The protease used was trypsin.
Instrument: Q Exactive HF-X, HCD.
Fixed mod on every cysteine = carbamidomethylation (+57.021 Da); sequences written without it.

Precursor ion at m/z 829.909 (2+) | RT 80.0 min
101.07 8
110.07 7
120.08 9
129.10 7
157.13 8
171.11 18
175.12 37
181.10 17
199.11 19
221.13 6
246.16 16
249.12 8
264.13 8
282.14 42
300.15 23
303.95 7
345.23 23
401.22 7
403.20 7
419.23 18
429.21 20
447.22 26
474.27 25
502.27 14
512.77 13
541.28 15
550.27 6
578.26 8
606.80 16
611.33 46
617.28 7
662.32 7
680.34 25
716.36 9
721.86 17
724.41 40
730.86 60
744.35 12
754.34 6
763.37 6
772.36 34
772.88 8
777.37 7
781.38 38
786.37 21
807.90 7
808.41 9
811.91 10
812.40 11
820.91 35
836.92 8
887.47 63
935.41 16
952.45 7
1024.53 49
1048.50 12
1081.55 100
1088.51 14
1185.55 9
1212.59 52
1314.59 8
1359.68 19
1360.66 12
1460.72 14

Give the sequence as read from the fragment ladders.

The precursor, m/z 829.909 with charge state 2+, has neutral mass 1657.803 Da.

The y ions, taken from the C-terminus, build up from water plus a proton (19.018):
y1 175.12: +156.10 = R
y2 246.16: +71.04 = A
y3 345.23: +99.07 = V
y4 474.27: +129.04 = E
y5 611.33: +137.06 = H
y6 724.41: +113.08 = L/I
y7 887.47: +163.06 = Y
y8 1024.53: +137.06 = H
y9 1081.55: +57.02 = G
y10 1212.59: +131.04 = M
y11 1359.68: +147.09 = F
y12 1460.72: +101.04 = T
Taking the last y ion from MH+ leaves 198.09 = a gap (could be P + T, in either order)

b series (read from the N-terminus; start 1.007, a proton):
b2 199.11: +198.10 = a gap (could be P + T, in either order)
b3 300.15: +101.04 = T
b4 447.22: +147.07 = F
b5 578.26: +131.04 = M
b? 935.41: +357.15 = residues not identified by this step
b? 1048.50: +113.09 = L/I
b? 1185.55: +137.05 = H
b? 1314.59: +129.04 = E
MH+ less water exceeds the last b ion by 326.21, corresponding to residues not identified by this step

So far the sequence reads <gap 198.10>TFMGHYLHEVAR, with masses in place of the unread parts. Read L as L or I.

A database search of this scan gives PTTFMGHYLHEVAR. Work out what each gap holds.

198.10: PT, 198.100 by calculation
Peptide mass: 1657.803 Da (calculated).

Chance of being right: 0.99
Peak annotations: y1 = 175.12, y2 = 246.16, y3 = 345.23, y4 = 474.27, y5 = 611.33, y6 = 724.41, y7 = 887.47, y8 = 1024.53, y8 2+ = 512.77, y9 = 1081.55, y9 2+ = 541.28, y10 = 1212.59, y10 2+ = 606.80, y11 = 1359.68, y11 2+ = 680.34, y12 = 1460.72, y12 2+ = 730.86, y13 2+ = 781.38, b2 = 199.11, b3 = 300.15, b4 = 447.22, b5 = 578.26, b8 = 935.41, b9 = 1048.50, b10 = 1185.55, b11 = 1314.59, y12-H2O 2+ = 721.86, b2-H2O = 181.10, b3-H2O = 282.14, b4-H2O = 429.21, b6-H2O = 617.28, b7-H2O = 754.34, a2 = 171.11, a4 = 419.23, prec-H2O 2+ = 820.91, int. TF-CO = 221.13, int. TF = 249.12, H immonium = 110.07, F immonium = 120.08